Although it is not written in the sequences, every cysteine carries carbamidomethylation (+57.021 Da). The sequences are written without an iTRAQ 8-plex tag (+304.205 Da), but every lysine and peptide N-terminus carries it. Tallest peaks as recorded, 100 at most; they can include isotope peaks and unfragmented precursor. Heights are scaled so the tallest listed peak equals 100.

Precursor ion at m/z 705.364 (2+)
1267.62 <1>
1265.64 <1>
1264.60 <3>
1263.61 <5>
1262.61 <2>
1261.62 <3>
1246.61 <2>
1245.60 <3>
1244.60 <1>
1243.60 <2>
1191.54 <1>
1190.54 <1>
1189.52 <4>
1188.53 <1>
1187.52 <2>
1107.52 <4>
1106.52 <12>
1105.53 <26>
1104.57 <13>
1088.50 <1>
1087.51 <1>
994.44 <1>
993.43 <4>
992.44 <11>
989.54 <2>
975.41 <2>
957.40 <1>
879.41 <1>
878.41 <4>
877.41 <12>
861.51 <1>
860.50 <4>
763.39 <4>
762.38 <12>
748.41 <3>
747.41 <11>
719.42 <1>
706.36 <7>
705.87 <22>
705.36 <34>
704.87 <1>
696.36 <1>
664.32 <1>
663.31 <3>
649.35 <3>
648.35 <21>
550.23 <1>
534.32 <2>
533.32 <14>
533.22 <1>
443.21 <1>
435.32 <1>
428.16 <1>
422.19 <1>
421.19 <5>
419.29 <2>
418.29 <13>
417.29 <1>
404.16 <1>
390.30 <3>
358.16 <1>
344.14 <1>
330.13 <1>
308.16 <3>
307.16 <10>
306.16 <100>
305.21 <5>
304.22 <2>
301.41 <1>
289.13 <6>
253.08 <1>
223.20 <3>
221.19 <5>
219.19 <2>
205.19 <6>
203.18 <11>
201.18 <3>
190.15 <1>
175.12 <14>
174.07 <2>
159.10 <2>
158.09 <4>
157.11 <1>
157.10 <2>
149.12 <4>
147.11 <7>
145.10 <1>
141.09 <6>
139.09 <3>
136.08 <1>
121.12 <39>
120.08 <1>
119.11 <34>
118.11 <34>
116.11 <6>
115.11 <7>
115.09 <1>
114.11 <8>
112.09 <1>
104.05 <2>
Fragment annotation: 175.12 y(1) +R, 306.16 y(2) +M, 421.19 y(3) +D, 550.23 y(4) +E, 663.31 y(5) +I, 762.38 y(6) +V, 877.41 y(7) +D, 992.44 y(8) +D, 418.29 b(1) +L, 533.32 b(2) +D, 648.35 b(3) +D, 747.41 b(4) +V, 860.50 b(5) +I, 989.54 b(6) +E, 1104.57 b(7) +D, 157.11 y(1)-H2O, 158.09 y(1)-NH3, 289.13 y(2)-NH3, 404.16 y(3)-NH3, 975.41 y(8)-NH3, 390.30 a(1), 719.42 a(4), 696.36 parent-H2O^2+, 705.36 parent^2+, 330.13 int. DDV, 358.16 int. IED, 443.21 int. DDVI, 104.05 immonium M, 112.09 immonium R-NH3, 114.11 reporter ion, 115.11 reporter ion, 116.11 reporter ion, 118.11 reporter ion, 119.11 reporter ion, 121.12 reporter ion, 307.16 y(2) iso1, 419.29 b(1) iso1, 422.19 y(3) iso1, 534.32 b(2) iso1, 649.35 b(3) iso1, 664.32 y(5) iso1, 705.87 parent^2+ iso1, 706.36 parent^2+ iso2, 748.41 b(4) iso1, 763.39 y(6) iso1, 861.51 b(5) iso1, 878.41 y(7) iso1, 879.41 y(7) iso2
Shortlist: {"LDDVIEDMR": 0.99}
Modifications: only the fixed ones
Formula: C52[13C]7H100N15[15N]O21S
Calculated mass: 1408.7175 Da
Bonds covered: 8 of 8
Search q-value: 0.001
Source protein: Putative mucin-5AC (C7M84_005233, A0A423TI79)
Protein positions: 254-262
Species: Penaeus vannamei
Neutral mass: 1408.713 Da
Residues whose order the peaks leave open: none

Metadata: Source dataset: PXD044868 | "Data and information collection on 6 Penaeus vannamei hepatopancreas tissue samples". The origin of the sample is Penaeus vannamei. Experimental condition: material: hepatopancreas; treatment: white spot syndrome virus infection; time: 12 h post infection. Digestion of the proteins employed trypsin. The instrument in this experiment was Q Exactive HF.